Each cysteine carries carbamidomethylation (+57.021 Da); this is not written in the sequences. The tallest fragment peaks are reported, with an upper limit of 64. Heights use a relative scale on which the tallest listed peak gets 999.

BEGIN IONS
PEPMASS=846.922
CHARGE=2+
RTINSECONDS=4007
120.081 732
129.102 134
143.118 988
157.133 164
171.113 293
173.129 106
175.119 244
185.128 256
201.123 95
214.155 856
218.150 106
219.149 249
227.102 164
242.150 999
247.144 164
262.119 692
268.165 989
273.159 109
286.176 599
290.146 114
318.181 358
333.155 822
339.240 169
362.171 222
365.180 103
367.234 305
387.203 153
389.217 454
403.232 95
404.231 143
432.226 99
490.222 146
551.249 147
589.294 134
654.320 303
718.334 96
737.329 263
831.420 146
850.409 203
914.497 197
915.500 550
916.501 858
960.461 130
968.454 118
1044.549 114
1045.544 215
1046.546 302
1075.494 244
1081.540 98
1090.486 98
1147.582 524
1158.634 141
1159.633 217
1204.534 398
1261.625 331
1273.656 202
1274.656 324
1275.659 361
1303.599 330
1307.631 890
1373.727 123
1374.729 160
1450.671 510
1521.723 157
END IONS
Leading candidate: FNAVNPTVIWTDMGK (99%)
Mods: none | Molecular formula: C77H117N19O22S | Calculated monoisotopic mass: 1691.8341 Da | Share of listed intensity explained: 20% | Backbone bonds with an ion: 7 of 14 | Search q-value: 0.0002 | From protein: Ketoreductase domain-containing protein (PSYICH_LOCUS8297, A0A9P0CQE6) | Position in protein: 312-326 | Precursor neutral mass: 1691.829 Da | Stretches of unproven order: F1-N2, P6-V8, T11-K15
What each peak is:
333.155	b3
120.081	imm F
262.119	b2
1147.582	y10
1261.625	y11
737.329	y6
850.409	y7
551.249	y5
404.231	a4
129.102	y1-H2O
432.226	b4
Probably co-isolated: ALTVPELTQQMFDAK/2 at m/z 846.44, with b2 185.128, y2 218.150, b3 286.176, y8 968.454, y9 1081.540, y11 1307.631

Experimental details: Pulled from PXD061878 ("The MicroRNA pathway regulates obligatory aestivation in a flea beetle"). Sampled organism(s): Psylliodes chrysocephalus. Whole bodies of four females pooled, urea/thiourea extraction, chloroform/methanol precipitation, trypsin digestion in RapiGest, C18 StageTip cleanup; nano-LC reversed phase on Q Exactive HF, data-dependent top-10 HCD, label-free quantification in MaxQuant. Conditions of this sample: material: whole body, adult females (pool of 4). The digest was prepared with trypsin. Fragmentation: HCD.